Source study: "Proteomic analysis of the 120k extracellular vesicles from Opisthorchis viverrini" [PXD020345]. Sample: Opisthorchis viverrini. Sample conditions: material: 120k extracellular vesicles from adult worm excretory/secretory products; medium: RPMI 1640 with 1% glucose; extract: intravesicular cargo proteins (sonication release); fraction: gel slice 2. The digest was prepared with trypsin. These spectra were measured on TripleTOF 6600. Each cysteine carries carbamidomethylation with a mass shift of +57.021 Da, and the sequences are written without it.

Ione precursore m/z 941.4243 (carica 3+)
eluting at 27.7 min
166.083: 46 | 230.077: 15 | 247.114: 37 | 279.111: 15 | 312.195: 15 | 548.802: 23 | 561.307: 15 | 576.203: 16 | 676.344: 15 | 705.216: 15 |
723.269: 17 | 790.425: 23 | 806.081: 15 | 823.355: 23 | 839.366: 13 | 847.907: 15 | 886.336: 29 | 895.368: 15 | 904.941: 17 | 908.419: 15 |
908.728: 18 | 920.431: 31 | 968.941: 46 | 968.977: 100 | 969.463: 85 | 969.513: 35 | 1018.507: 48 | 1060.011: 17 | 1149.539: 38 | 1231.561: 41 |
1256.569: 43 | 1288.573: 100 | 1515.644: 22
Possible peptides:
1) VM[+15.9949]DYDM[+15.9949]VGANDTIGETYIDLENRR - fairly confident, 90%
PTMs: oxidation on M2 and oxidation on M6 | Monoisotopic mass: 2821.2535 Da | Precursor mass error: -0.9 ppm | Intensity explained: 56% | Measured neutral mass: 2821.251 Da
Annotated peaks:
* 968.977 = y17 2+
* 1288.573 = y22 2+
* 969.463 = y17 2+ isotope
* 1018.507 = y18 2+
* 1256.569 = y22-CH4SO 2+
* 1149.539 = y20 2+
* 247.114 = b2
* 886.336 = b7
* 790.425 = y13 2+
* 723.269 = b6-CH4SO
* 904.941 = y15 2+
* 230.077 = internal-ND
* 847.907 = y14 2+